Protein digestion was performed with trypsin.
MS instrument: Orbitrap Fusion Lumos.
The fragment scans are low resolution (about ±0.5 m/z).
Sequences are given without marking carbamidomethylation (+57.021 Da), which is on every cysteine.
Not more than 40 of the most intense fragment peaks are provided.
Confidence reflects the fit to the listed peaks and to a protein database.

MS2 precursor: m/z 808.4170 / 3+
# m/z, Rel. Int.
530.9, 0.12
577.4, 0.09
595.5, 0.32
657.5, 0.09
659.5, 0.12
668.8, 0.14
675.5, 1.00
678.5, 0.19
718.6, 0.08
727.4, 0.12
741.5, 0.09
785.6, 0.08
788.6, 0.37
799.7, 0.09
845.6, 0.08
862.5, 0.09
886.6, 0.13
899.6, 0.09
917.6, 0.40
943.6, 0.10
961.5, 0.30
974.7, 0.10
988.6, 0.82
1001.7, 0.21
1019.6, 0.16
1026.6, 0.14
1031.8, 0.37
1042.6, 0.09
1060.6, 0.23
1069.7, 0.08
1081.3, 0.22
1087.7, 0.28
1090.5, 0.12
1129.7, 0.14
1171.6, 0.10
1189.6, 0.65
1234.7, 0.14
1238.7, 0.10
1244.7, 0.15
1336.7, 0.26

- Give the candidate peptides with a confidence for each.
  1. VADYKTPGEVEFVAELPTTATGK: high, 99%

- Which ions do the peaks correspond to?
  530.9 -> b10++; 577.4 -> b5+; 595.5 -> b11++; 657.5 -> y7-H2O+; 668.8 -> b12++; 675.5 -> y7+; 678.5 -> b6+; 718.6 -> b13++; 788.6 -> y8+; 899.6 -> y9-H2O+; 917.6 -> y9+; 943.6 -> b9-H2O+; 961.5 -> b9+; 988.6 -> y10+; 1042.6 -> b10-H2O+; 1060.6 -> b10+; 1069.7 -> y20++ or y11-H2O+; 1087.7 -> y11+; 1171.6 -> b11-H2O+; 1189.6 -> b11+; 1234.7 -> y12+; 1336.7 -> b12+

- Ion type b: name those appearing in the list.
  b5, b6, b9, b10, b11, b12 and b13.

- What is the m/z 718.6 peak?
  What appears at m/z 718.6 is b13++, namely the first 13 residues (VADYKTPGEVEFV), charge 2+.

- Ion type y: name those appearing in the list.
  y7, y8, y9, y10, y11 and y12.

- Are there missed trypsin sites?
  Cleavage did not occur after K5; the total is 1.